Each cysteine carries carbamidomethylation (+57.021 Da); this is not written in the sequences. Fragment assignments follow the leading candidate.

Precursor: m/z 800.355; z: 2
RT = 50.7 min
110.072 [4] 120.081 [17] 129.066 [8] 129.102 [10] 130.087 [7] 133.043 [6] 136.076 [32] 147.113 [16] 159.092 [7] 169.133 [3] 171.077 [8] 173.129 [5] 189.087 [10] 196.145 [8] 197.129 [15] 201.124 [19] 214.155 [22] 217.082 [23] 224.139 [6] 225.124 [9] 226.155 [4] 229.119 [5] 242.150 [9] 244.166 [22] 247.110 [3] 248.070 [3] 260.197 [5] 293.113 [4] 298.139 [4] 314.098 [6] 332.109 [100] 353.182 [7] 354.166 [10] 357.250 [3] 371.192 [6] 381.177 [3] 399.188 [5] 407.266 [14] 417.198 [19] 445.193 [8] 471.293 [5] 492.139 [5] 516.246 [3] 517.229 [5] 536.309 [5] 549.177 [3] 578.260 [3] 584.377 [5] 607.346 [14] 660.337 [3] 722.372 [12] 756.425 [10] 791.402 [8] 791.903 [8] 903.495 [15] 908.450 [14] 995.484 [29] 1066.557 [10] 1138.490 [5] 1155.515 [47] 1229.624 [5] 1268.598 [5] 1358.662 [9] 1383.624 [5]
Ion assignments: 147.11: y1 +K; 260.20: y2 +L; 407.27: y3 +F; 536.31: y4 +E; 607.35: y5 +A; 722.37: y6 +D; 908.45: y7 +W; 995.48: y8 +S; 1155.52: y9 +C; 578.26: y9^2; 1268.60: y10 +I; 1383.62: y11 +D; 217.08: b2 +TD; 332.11: b3 +D; 445.19: b4 +I; 129.10: y1-18; 130.09: y1-17; 1138.49: y9-17; 314.10: b3-18; 189.09: a2; 417.20: a4; 201.12: int DI-28; 229.12: int DI; 248.07: int CS; 549.18: int CSWD; 120.08: imm F; 133.04: imm C(cam); 159.09: imm W
Best match: TDDICSWDAEFLK, near certain, 99%
Calculated monoisotopic mass: 1598.6923 Da | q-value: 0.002

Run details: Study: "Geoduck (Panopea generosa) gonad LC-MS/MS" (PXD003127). Sample conditions: organism: Panopea generosa; material: gonad. Cleaved with trypsin. These are HCD spectra acquired on Q Exactive.